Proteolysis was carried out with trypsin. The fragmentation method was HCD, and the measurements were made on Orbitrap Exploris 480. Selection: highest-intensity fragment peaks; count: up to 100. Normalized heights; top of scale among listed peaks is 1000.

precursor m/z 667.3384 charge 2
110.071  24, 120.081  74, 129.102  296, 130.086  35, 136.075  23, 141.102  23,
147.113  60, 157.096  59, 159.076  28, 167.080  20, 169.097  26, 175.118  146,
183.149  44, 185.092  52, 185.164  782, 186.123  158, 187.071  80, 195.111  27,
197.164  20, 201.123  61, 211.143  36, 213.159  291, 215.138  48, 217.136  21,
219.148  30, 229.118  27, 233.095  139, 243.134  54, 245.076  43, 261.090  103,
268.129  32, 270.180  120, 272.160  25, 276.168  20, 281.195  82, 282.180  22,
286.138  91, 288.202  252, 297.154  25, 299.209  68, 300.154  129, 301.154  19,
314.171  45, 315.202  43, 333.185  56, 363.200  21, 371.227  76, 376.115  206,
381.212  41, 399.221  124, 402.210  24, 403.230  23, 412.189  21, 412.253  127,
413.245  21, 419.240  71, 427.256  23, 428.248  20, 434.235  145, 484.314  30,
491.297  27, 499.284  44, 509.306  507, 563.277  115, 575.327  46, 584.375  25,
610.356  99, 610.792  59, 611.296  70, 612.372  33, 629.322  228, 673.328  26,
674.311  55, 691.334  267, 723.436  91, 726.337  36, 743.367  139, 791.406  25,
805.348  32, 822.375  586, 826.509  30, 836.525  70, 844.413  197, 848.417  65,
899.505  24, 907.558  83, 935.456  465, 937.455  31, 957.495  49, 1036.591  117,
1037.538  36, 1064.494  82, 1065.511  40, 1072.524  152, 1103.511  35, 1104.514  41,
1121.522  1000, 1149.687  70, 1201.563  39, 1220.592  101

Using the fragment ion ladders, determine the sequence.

With a charge of 2+, the precursor at m/z 667.3384 amounts to 1332.662 Da as a neutral molecule.

For the y series, read from the C-terminus and start from water plus a proton (19.018):
y1 175.118: +156.100 = R
y2 276.168: +101.050 = T
y3 333.185: +57.017 = G
y4 434.235: +101.050 = T
y5 563.277: +129.042 = E
y6 691.334: +128.057 = Q
y7 822.375: +131.041 = M
y8 935.456: +113.081 = L/I
y9 1064.494: +129.038 = E
y10 1121.522: +57.028 = G
y11 1220.592: +99.070 = V
The whole peptide (MH+) lies 113.08 above the last y ion, matching L/I

In the b series, reading runs from the N-terminus and begins at a proton (1.007):
b2 213.159: +212.152 = possibly L/I + V
b3 270.180: +57.021 = G
b4 399.221: +129.041 = E

The peptide assignment is LVGEIMQETGTR, for which the calculated mass is 1332.671 Da. Note that the steps do not separate L from I.

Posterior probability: 99%
Peak annotations: 175.118 (y1 +R); 276.168 (y2 +T); 333.185 (y3 +G); 434.235 (y4 +T); 563.277 (y5 +E); 691.334 (y6 +Q); 822.375 (y7 +M); 935.456 (y8 +I); 1064.494 (y9 +E); 1121.522 (y10 +G); 1220.592 (y11 +V); 213.159 (b2 +LV); 270.180 (b3 +G); 399.221 (b4 +E); 673.328 (y6-H2O); 674.311 (y6-NH3); 805.348 (y7-NH3); 1103.511 (y10-H2O); 381.212 (b4-H2O); 185.164 (a2); 371.227 (a4); 129.102 (int. VG-CO); 157.096 (int. VG); 159.076 (int. TG); 187.071 (int. GE); 215.138 (int. EI-CO); 243.134 (int. EI); 268.129 (int. VGE-H2O); 286.138 (int. VGE); 300.154 (int. GEI); 1104.514 (y10-H2O isotope)
Likely interfering peptide: GKLEAIITPPPAK, 2+, precursor 667.90. Ions: 147.113 (y1); 186.123 (b2); 299.209 (b3); 315.202 (y3); 412.253 (y4); 428.248 (b4); 499.284 (b5); 509.306 (y5); 610.356 (y6); 612.372 (b6); 723.436 (y7); 836.525 (y8); 907.558 (y9); 1149.687 (y11)